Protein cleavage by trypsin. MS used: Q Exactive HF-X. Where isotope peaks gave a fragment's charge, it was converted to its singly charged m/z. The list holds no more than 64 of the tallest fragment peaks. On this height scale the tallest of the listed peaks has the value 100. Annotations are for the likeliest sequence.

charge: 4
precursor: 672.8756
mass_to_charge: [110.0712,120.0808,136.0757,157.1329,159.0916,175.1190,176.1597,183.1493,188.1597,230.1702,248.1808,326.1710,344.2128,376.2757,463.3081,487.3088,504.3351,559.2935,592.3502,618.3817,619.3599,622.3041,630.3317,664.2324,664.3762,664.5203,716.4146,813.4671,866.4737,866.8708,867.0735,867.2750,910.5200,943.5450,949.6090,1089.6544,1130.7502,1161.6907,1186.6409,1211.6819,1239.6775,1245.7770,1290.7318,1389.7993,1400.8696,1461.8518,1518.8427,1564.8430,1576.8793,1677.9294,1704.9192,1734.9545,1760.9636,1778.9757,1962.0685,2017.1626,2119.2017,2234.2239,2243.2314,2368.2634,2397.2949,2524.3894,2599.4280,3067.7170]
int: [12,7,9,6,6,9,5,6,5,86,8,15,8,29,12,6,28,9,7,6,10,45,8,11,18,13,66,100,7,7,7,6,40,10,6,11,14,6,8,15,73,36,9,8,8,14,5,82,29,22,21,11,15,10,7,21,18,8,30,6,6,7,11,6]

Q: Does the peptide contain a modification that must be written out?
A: Yes, the peptide carries a TMT 6/10/11-plex tag on the N-terminus, a TMT 6/10/11-plex tag on K6 and a TMT 6/10/11-plex tag on K17.

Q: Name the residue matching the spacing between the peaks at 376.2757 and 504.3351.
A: The interval measures 128.0594 and matches glutamine (Q), residue mass 128.0586.

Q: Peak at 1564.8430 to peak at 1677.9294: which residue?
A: The gap amounts to 113.0864; the matching residue is leucine or isoleucine (L/I) at residue mass 113.0841.

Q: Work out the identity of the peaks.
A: y1 +K[TMT6plex] at 376.2757, y2 +Q at 504.3351, y3 +D at 619.3599, y4 +P at 716.4146, y5 +P at 813.4671, y6 +P at 910.5200, b1 +[TMT6plex]-N at 344.2128, b3 +YD at 622.3041, b6 +PYK[TMT6plex] at 1239.6775, b9 +PLD at 1564.8430, b10 +I at 1677.9294, b11 +T at 1778.9757, y2-NH3 at 487.3088, b11-H2O at 1760.9636, a6 at 1211.6819, PLD internal at 326.1710, PYK[TMT6plex] internal at 618.3817, PYK[TMT6plex]PLD internal at 943.5450, imm Y at 136.0757, cleaved tag at 230.1702

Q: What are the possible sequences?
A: [TMT6plex]-NYDPYK[TMT6plex]PLDITPPPDQK[TMT6plex] (confident, 99%)

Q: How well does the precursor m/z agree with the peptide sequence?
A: Expected m/z 672.8768; deviation -1.7 ppm.

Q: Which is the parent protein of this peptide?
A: Protein mono-ADP-ribosyltransferase PARP4 (PARP4, Q9UKK3), residues 91 to 107.

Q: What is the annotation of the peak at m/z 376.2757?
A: mz=376.2757; ion=y1; description=the last residue (K), charge 1+

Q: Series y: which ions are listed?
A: y1, y2, y3, y4, y5 and y6.